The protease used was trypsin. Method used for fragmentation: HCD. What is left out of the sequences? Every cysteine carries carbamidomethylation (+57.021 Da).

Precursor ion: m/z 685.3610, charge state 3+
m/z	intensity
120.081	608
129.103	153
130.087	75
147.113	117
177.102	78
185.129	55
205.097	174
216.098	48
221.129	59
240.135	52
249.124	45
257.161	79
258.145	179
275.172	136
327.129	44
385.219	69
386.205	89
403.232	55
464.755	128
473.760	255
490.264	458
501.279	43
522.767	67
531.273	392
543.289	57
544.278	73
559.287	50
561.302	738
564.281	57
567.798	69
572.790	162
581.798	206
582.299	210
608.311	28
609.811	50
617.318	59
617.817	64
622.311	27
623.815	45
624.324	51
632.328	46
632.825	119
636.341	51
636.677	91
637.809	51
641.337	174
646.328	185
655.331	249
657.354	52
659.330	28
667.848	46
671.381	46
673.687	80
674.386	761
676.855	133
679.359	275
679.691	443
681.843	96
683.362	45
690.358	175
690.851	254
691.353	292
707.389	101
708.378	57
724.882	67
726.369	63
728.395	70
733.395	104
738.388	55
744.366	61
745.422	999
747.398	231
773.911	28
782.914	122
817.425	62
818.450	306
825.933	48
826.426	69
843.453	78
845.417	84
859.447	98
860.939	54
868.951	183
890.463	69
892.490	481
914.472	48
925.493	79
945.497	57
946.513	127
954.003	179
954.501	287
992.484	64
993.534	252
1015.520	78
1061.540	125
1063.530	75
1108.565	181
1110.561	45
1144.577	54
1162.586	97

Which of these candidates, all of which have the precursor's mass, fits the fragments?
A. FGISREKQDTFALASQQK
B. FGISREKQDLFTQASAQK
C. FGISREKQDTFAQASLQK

The answer is A, FGISREKQDTFALASQQK. Totals of matched b and y ions: 28 for A, 19 for B and 24 for C.

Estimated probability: 99%
Peaks accounted for:
* 147.113 = y1
* 275.172 = y2
* 403.232 = y3
* 490.264 = y4
* 561.302 = y5
* 674.386 = y6
* 745.422 = y7
* 892.490 = y8
* 993.534 = y9
* 1108.565 = y10
* 868.951 = y15^2+
* 925.493 = y16^2+
* 954.003 = y17^2+
* 636.341 = y17^3+
* 205.097 = b2
* 690.358 = b6
* 818.450 = b7
* 946.513 = b8
* 473.760 = b8^2+
* 1061.540 = b9
* 531.273 = b9^2+
* 1162.586 = b10
* 581.798 = b10^2+
* 655.331 = b11^2+
* 690.851 = b12^2+
* 747.398 = b13^2+
* 782.914 = b14^2+
* 826.426 = b15^2+
* 890.463 = b16^2+
* 129.103 = y1-H2O
* 130.087 = y1-NH3
* 257.161 = y2-H2O
* 258.145 = y2-NH3
* 385.219 = y3-H2O
* 386.205 = y3-NH3
* 543.289 = y5-H2O
* 657.354 = y6-NH3
* 728.395 = y7-NH3
* 609.811 = y11-H2O^2+
* 464.755 = b8-H2O^2+
* 1144.577 = b10-H2O
* 572.790 = b10-H2O^2+
* 646.328 = b11-H2O^2+
* 681.843 = b12-H2O^2+
* 738.388 = b13-H2O^2+
* 773.911 = b14-H2O^2+
* 817.425 = b15-H2O^2+
* 177.102 = a2
* 679.359 = precursor-H2O^3+
* 679.691 = precursor-NH3^3+
* 185.129 = AL internal
* 216.098 = SQ internal
* 221.129 = TF-CO internal
* 249.124 = TF internal
* 501.279 = SREK internal
* 120.081 = immonium F
* 582.299 = b10^2+ 13C
* 636.677 = y17^3+ 13C
* 691.353 = b12^2+ 13C
* 954.501 = y17^2+ 13C